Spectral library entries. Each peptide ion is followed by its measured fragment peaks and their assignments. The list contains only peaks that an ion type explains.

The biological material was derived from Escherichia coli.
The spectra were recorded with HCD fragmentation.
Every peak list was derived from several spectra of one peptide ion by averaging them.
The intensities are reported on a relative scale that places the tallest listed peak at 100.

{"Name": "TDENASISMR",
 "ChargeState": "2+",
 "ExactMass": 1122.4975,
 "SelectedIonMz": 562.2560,
 "ions": [[102.055, 12, "imm E"], [158.092, 9, "y1-NH3"], [175.119, 44, "y1"], [189.087, 45, "a2"], [199.072, 11, "b2-H2O"], [217.082, 93, "b2"], [226.082, 9, "internal EN-H2O"], [244.092, 10, "internal EN"], [245.076, 16, "internal DE"], [306.159, 9, "y2"], [328.114, 10, "b3-H2O"], [346.125, 17, "b3"], [359.119, 9, "internal DEN"], [376.164, 11, "y3-NH3"], [393.191, 51, "y3"], [443.141, 7, "b4-NH3"], [506.275, 38, "y4"], [593.308, 100, "y5"], [664.344, 71, "y6"], [761.362, 11, "y7-NH3"], [778.388, 76, "y7"], [890.406, 16, "y8-NH3"], [907.429, 60, "y8"], [1022.453, 13, "y9"]]}
Confidence: confident, 99%

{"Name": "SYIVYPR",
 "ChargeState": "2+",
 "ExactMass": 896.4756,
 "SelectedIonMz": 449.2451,
 "ions": [[70.066, 7, "imm P"], [72.081, 14, "imm V"], [86.097, 50, "imm L/I"], [112.087, 1, "imm R-NH3"], [136.076, 16, "imm Y"], [158.092, 1, "y1-NH3"], [175.119, 11, "y1"], [185.165, 9, "internal IV-CO"], [213.160, 5, "internal IV"], [223.108, 100, "a2"], [249.160, 4, "internal YI-CO"], [251.103, 32, "b2"], [255.145, 14, "y2-NH3"], [272.172, 9, "y2"], [277.155, 1, "internal YI"], [364.187, 5, "b3"], [418.208, 4, "y3-NH3"], [435.235, 24, "y3"], [534.304, 50, "y4"], [647.388, 50, "y5"]]}
Confidence: confident, 99%

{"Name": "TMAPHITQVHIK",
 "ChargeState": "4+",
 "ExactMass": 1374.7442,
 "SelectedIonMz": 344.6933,
 "ions": [[101.071, 21, "imm Q"], [104.053, 46, "imm M"], [110.072, 100, "imm H"], [129.102, 36, "y1-H2O"], [130.086, 22, "y1-NH3"], [147.113, 32, "y1"], [205.101, 30, "a2"], [233.096, 5, "b2"], [260.197, 20, "y2"], [306.156, 8, "internal APH"], [325.863, 6, "y8+++"], [350.220, 5, "internal VHI"], [358.214, 6, "y9+++"], [397.255, 19, "y3"], [466.240, 6, "internal TQVH"], [488.290, 20, "y8++"], [496.324, 12, "y4"], [536.817, 9, "y9++"], [624.384, 6, "y5"], [725.430, 26, "y6"], [838.514, 14, "y7"]]}
Confidence: confident, 99%

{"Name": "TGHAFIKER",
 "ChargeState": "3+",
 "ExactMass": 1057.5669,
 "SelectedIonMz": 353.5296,
 "ions": [[74.061, 41, "a1"], [84.045, 9, "imm E-H2O"], [84.082, 25, "imm K-NH3"], [86.097, 100, "imm L/I"], [110.072, 38, "imm H"], [112.088, 3, "imm R-NH3"], [120.081, 10, "imm F"], [131.082, 10, "a2"], [159.077, 6, "b2"], [167.093, 8, "internal GH-CO"], [175.119, 26, "y1"], [181.109, 5, "internal HA-CO"], [191.119, 5, "internal AF-CO"], [195.088, 24, "internal GH"], [208.119, 6, "y3-NH3++"], [209.104, 12, "internal HA"], [216.633, 3, "y3++"], [219.113, 3, "internal AF"], [266.125, 11, "internal GHA"], [273.174, 3, "y4++"], [278.126, 3, "b3-H2O"], [296.135, 5, "b3"], [300.841, 22, "y7+++"], [304.163, 26, "y2"], [319.848, 17, "y8+++"], [338.192, 3, "y5-NH3++"], [346.709, 4, "y5++"], [347.526, 6, "p-H2O+++"], [349.163, 4, "b4-H2O"], [356.173, 5, "internal HAF"], [367.176, 9, "b4"], [382.228, 10, "y6++"], [413.192, 3, "internal GHAF"], [415.229, 4, "y3-NH3"], [432.258, 33, "y3"], [450.757, 12, "y7++"], [479.267, 13, "y8++"], [486.251, 4, "a5"], [496.231, 4, "b5-H2O"], [514.242, 8, "b5"], [545.341, 11, "y4"], [692.410, 15, "y5"], [763.448, 19, "y6"]]}
Confidence: confident, 99%

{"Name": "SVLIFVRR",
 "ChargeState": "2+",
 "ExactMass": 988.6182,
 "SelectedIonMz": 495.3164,
 "ions": [[72.082, 34, "imm V"], [86.098, 100, "imm L/I"], [112.088, 8, "imm R-NH3"], [120.082, 19, "imm F"], [158.094, 3, "y1-NH3"], [159.114, 34, "a2"], [175.120, 40, "y1"], [187.109, 29, "b2"], [199.182, 9, "internal LI-CO"], [227.177, 4, "internal LI"], [300.194, 17, "b3"], [345.727, 6, "y5++"], [402.269, 20, "y6++"], [451.804, 3, "y7++"], [577.362, 10, "y4"], [673.420, 8, "y5-NH3"], [690.446, 7, "y5"], [786.506, 8, "y6-NH3"], [803.532, 5, "y6"], [815.519, 5, "b7"]]}
Confidence: confident, 98%